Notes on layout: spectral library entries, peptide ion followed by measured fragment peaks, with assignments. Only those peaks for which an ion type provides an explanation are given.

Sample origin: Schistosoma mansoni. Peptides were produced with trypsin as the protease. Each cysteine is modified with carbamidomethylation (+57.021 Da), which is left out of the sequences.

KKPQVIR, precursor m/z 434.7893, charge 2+
70.065	14	Imm-P
84.045	2	Imm-Q-NH3
84.081	87	Imm-K-NH3
86.097	6	Imm-L/I
101.071	2	Imm-Q
101.108	6	a1
112.087	5	Imm-R-NH3
157.108	1	y1-H2O
175.119	12	y1
240.170	2	b2-NH3
257.196	4	b2
298.182	2	y5-NH3++
325.187	8	int. PQV
370.245	2	y3-NH3
370.743	2	y6++
387.272	3	y3
498.305	1	y4-NH3
515.329	5	y4
595.356	3	y5-NH3
612.379	100	y5
723.456	2	y6-NH3
740.475	3	y6
Confidence in the match: secure, 99%

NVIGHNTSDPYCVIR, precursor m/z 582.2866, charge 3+
133.043	2	Imm-C(cam)
136.076	6	Imm-Y
167.093	2	int. GH-CO
175.119	13	y1
185.092	2	int. DP-CO
186.124	42	a2
195.088	7	int. GH
213.087	2	int. DP
214.119	10	b2
233.128	7	int. PY-CO
252.109	4	int. HN
260.107	1	int. CV
261.124	2	int. PY
271.177	2	y2-NH3
288.203	4	y2
308.172	6	int. IGH
309.131	3	int. GHN
387.271	8	y3
410.177	1	int. GHNT
421.155	2	int. PYC
422.215	4	int. IGHN
520.222	3	int. PYCV
530.277	2	y4-NH3
547.302	36	y4
635.326	1	b6
710.365	24	y5
757.864	1	y13-NH3++
790.392	3	y6-NH3
807.419	100	y6
921.412	2	b9-NH3
922.451	11	y7
938.433	10	b9
1009.474	8	y8
1110.528	10	y9
1207.545	3	y10-NH3
1224.565	17	y10
Confidence in the match: secure, 99%

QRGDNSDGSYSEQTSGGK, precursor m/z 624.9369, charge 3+
129.101	37	y1-H2O
130.086	5	y1-NH3
136.076	84	Imm-Y
147.113	7	y1
171.076	4	int. TS-H2O
189.087	7	int. TS
204.135	4	y2
217.082	3	int. SE
223.108	6	int. SY-CO
243.145	3	y3-H2O
251.102	4	int. SY
258.108	3	int. EQ
261.155	23	y3
285.167	4	b2
348.187	23	y4
449.235	26	y5
457.215	8	b4
554.230	6	b5-NH3
559.283	4	y6-H2O
560.267	14	y6-NH3
577.294	17	y6
658.290	13	b6
688.327	4	y7-H2O
706.338	34	y7
756.284	4	b7-NH3
773.319	36	b7
775.363	9	y8-H2O
793.369	100	y8
830.339	26	b8
889.382	6	a9
899.359	28	b9-H2O
900.344	8	b9-NH3
917.370	26	b9
956.430	24	y9
Confidence in the match: secure, 98%

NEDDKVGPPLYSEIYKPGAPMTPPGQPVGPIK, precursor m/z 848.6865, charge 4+
244.093	6	b2
283.140	5	int. PGQ
292.166	4	int. YK
312.137	2	int. PMT-H2O
330.148	2	int. PMT
354.214	3	int. KPGA
357.252	1	y3
380.144	2	int. YSE
380.192	2	int. PPGQ
382.209	2	int. GQPV
414.271	9	y4
454.211	3	int. PGAPM
474.148	2	b4
493.228	1	int. LYSE
555.257	2	int. PGAPMT
584.232	2	b5-H2O
585.218	1	b5-NH3
602.244	2	b5
610.391	21	y6
683.296	4	b6-H2O
701.310	12	b6
721.424	2	y7-NH3
758.334	3	b7
795.473	12	y8
892.525	60	y9
989.576	100	y10
1065.521	8	b10
1090.625	4	y11
1228.584	3	b11
1315.612	3	b12
1318.715	5	y13
1543.835	2	y16
Confidence in the match: secure, 99%